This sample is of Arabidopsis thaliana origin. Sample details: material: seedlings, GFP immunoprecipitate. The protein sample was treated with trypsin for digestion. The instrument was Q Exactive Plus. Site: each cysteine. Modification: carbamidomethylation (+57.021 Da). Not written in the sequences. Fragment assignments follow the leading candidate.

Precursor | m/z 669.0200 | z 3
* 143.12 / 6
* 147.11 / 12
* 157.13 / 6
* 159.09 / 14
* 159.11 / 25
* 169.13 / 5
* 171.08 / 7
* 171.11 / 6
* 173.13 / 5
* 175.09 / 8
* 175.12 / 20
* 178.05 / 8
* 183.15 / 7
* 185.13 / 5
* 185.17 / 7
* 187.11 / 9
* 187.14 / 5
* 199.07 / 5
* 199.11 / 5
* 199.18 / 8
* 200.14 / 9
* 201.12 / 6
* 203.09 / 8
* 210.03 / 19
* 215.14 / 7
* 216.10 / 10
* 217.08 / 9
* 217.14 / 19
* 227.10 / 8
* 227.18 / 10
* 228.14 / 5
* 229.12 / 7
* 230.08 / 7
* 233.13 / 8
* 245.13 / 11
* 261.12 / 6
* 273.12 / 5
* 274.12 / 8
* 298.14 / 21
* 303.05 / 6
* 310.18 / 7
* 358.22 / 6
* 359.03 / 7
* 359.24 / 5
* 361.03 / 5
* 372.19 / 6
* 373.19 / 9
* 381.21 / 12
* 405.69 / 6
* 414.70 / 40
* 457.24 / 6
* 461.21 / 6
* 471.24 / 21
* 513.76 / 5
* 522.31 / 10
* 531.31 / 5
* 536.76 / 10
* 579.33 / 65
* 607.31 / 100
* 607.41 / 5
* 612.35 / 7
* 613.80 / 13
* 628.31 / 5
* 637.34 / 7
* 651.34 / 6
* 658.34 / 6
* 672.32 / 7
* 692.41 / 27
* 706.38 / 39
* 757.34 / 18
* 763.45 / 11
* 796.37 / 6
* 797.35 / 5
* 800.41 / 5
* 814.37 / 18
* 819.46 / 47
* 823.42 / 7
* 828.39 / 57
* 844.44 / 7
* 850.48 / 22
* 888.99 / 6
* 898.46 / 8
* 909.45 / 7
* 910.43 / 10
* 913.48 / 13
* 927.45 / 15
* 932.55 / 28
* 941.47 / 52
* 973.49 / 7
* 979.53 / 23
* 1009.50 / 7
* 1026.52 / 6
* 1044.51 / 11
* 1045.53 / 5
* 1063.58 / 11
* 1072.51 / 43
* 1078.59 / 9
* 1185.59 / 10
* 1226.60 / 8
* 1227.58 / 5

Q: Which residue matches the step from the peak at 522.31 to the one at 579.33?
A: Gap 57.02: glycine (G), residue mass 57.02.

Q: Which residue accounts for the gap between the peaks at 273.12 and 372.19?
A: The step is 99.07; valine (V) has residue mass 99.07 and matches it.

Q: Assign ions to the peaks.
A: 175.12 y1; 359.24 y3; 522.31 y4; 579.33 y5; 692.41 y6; 763.45 y7; 850.48 y8; 979.53 y9; 1078.59 y10; 216.10 b2; 273.12 b3; 372.19 b4; 814.37 b8; 927.45 b9; 1026.52 b10; 199.07 b2-NH3; 797.35 b8-NH3; 909.45 b9-H2O; 910.43 b9-NH3; 1009.50 b10-NH3

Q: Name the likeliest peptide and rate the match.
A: NTGVQANELVESALGYIAR - 90%

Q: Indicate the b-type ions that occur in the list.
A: b2, b3, b4, b8, b9 and b10.

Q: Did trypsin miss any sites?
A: Zero missed sites.

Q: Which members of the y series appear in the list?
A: y1, y3, y4, y5, y6, y7, y8, y9 and y10.

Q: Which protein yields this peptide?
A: Probable acyl-CoA dehydrogenase IBR3 (IBR3, Q8RWZ3), residues 353 to 371; the same sequence is also encoded elsewhere (other genes: 2).